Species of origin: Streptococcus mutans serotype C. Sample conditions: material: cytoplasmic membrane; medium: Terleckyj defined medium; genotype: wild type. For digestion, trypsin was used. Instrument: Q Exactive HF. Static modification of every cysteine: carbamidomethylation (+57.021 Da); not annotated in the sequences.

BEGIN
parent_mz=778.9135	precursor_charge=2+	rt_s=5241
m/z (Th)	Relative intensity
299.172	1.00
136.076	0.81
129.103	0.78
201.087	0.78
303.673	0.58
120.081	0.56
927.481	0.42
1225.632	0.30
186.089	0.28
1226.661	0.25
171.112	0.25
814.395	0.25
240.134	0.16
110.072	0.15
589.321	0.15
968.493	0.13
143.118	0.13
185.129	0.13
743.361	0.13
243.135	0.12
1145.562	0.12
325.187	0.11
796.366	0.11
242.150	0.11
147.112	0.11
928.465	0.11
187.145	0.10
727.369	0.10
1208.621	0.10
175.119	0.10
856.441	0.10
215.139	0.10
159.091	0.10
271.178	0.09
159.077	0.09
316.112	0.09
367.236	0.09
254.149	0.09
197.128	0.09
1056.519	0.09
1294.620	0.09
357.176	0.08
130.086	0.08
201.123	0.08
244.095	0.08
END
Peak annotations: 589.32 (y5) | 1145.56 (y10) | 171.11 (b2) | 299.17 (b3) | 727.37 (b7) | 968.49 (b9) | 1225.63 (b11) | 201.09 (y2-H2O) | 927.48 (y8-H2O) | 928.47 (y8-NH3) | 1056.52 (y9-H2O) | 1208.62 (b11-NH3) | 143.12 (a2) | 271.18 (a3) | 316.11 (internal-AED) | 357.18 (internal-DIQ)
Sequences that fit:
* LGQLAEDIQKEIEA (90%)
Formula: C67H113N17O25
Calculated mass: 1555.8094 Da
Precursor mass error: +2.0 ppm
Matched intensity: 40%
Bonds covered: 6 of 13
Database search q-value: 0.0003
From protein: HIT family protein (IGS65_005810, A0AAX1K104)
Organism: Streptococcus mutans
Neutral mass: 1555.812 Da